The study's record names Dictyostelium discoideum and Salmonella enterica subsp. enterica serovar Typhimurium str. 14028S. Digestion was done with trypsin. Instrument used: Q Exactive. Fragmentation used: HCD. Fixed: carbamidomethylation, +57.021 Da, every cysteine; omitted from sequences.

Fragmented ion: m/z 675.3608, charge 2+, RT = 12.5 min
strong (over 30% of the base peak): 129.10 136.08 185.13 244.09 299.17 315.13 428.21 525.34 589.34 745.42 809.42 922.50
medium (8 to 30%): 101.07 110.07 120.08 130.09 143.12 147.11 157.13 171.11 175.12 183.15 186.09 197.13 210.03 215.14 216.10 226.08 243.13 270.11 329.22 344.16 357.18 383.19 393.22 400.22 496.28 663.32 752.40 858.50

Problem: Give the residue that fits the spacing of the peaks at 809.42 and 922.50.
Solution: Spacing 113.08 -> leucine or isoleucine (L/I), residue mass 113.08.

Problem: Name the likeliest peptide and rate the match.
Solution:
* IANEIGYPVM[Oxidation]VK | 99%

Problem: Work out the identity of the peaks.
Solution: 809.42 [y7], 589.34 [y5], 244.09 [int NE], 136.08 [immonium Y], 745.42 [y7-CH4SO], 129.10 [y1-H2O], 525.34 [y5-CH4SO], 428.21 [b4], 299.17 [b3], 185.13 [b2], 315.13 [int ANE], 922.50 [y8], 147.11 [y1], 157.13 [a2], 143.12 [int IG-CO], 216.10 [int NE-CO], 357.18 [int NEI], 393.22 [y3], 344.16 [int PVM[Oxidation]], 226.08 [int NE-H2O], 858.50 [y8-CH4SO], 752.40 [y6], 197.13 [int PV], 186.09 [int AN], 171.11 [int IG], 215.14 [int EI-CO], 243.13 [int EI], 400.22 [a4], 130.09 [y1-NH3], 329.22 [y3-CH4SO]

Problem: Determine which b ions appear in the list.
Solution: b2, b3 and b4.

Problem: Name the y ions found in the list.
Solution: y1, y3, y5, y6, y7 and y8.

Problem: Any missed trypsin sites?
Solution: Count: 0.

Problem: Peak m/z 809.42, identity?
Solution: The peak at m/z 809.42 is the ion y7, which here means the last 7 residues (GYPVMVK), charge 1+.